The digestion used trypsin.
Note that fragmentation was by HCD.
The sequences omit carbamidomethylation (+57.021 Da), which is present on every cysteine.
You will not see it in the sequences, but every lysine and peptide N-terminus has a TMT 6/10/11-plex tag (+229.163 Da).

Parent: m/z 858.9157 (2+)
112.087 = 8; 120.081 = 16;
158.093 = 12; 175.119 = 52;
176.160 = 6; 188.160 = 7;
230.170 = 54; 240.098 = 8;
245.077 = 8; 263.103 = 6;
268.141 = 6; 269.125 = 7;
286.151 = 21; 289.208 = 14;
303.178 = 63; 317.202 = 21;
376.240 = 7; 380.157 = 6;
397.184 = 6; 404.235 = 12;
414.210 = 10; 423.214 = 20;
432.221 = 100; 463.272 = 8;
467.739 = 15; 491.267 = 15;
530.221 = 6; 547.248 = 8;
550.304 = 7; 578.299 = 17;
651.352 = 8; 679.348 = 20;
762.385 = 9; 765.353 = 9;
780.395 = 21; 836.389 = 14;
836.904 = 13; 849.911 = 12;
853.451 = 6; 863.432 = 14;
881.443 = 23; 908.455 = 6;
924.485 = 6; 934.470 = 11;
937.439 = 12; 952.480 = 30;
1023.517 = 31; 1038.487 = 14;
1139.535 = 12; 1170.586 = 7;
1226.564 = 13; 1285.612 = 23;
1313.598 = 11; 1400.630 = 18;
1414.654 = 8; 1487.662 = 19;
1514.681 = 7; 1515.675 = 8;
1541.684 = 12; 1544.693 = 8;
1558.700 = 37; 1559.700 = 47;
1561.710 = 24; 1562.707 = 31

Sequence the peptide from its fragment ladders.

The 2+ precursor at m/z 858.9157 corresponds to a neutral mass of 1715.817 Da.

y series read C-terminus first; origin at water plus a proton (19.018):
y1 175.119: +156.101 = R
y2 303.178: +128.059 = Q
y3 432.221: +129.043 = E
y4 547.248: +115.027 = D
y6 765.353: +218.105 = perhaps A + F (order unknown)
y7 836.389: +71.036 = A
y8 937.439: +101.050 = T
y9 1038.487: +101.048 = T
y10 1139.535: +101.048 = T
y11 1226.564: +87.029 = S
y12 1313.598: +87.034 = S
y13 1400.630: +87.032 = S
The last y ion falls 316.19 short of MH+, which corresponds to S with the terminal +229.16

b ladder, starting at 1.007 for a proton, read from the N-terminus:
b1 317.202: +316.195 = S with the terminal +229.16
b2 404.235: +87.033 = S
b3 491.267: +87.032 = S
b4 578.299: +87.032 = S
b5 679.348: +101.049 = T
b6 780.395: +101.047 = T
b7 881.443: +101.048 = T
b8 952.480: +71.037 = A
b9 1023.517: +71.037 = A
b10 1170.586: +147.069 = F
b11 1285.612: +115.026 = D
b12 1414.654: +129.042 = E
Difference between MH+ less water and the last b ion: 284.16 = perhaps Q + R (order unknown)

The matched peptide is SSSSTTTAAFDEQR, calculated mass 1715.817 Da.

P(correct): 99%
Ion assignments: 175.12: y1 +R, 303.18: y2 +Q, 432.22: y3 +E, 547.25: y4 +D, 765.35: y6 +AF, 836.39: y7 +A, 937.44: y8 +T, 1038.49: y9 +T, 1139.54: y10 +T, 1226.56: y11 +S, 1313.60: y12 +S, 1400.63: y13 +S, 317.20: b1 +S, 404.24: b2 +S, 491.27: b3 +S, 578.30: b4 +S, 679.35: b5 +T, 780.40: b6 +T, 881.44: b7 +T, 952.48: b8 +A, 1023.52: b9 +A, 1170.59: b10 +F, 1285.61: b11 +D, 1414.65: b12 +E, 158.09: y1-NH3, 286.15: y2-NH3, 414.21: y3-H2O, 530.22: y4-NH3, 762.39: b6-H2O, 863.43: b7-H2O, 934.47: b8-H2O, 289.21: a1, 376.24: a2, 463.27: a3, 550.30: a4, 651.35: a5, 853.45: a7, 924.49: a8, 849.91: precursor-H2O++, 245.08: internal DE, 263.10: internal FD, 112.09: Imm-R-NH3, 120.08: Imm-F, 230.17: whole tag